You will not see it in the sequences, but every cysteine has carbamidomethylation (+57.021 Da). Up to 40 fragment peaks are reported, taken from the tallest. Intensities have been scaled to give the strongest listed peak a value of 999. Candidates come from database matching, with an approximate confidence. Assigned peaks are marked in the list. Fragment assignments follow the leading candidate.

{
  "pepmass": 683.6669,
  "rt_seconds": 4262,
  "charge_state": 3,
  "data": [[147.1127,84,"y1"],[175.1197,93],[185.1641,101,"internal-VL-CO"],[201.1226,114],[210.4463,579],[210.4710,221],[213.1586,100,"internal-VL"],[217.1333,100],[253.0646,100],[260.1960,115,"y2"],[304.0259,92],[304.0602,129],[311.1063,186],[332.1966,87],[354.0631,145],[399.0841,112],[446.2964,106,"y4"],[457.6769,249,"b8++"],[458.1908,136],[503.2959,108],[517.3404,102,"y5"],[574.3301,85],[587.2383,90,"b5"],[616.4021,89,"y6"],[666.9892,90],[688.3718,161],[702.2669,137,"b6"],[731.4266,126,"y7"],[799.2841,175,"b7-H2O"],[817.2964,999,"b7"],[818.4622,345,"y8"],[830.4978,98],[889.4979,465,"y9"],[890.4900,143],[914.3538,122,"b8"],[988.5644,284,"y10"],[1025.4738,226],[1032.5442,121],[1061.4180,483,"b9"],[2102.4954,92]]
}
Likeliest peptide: RDDAEDDPFVASDVASVLK (0.99)
Theoretical neutral mass: 2047.9698 Da | Explained intensity: 56% | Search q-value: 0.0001 | Protein match: Redoxin domain-containing protein (TGME49_286630, A0A125YMB2) | Location: 263-281 | Protein's organism: Toxoplasma gondii | Order taken from the database: R1-E5, S16-V17

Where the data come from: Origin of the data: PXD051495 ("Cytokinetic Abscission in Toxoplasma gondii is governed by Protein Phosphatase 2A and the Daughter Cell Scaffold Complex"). Organism: Toxoplasma gondii. Parasite lysates immunoprecipitated with anti-Ty or anti-myc on protein A beads; iST kit (IP) or urea/trypsin in-solution digestion (input); nanoLC C18 90 min gradient, Q Exactive HF, data-dependent HCD. Peptides were generated by digestion with trypsin. The experiment used Q Exactive HF as its mass spectrometer.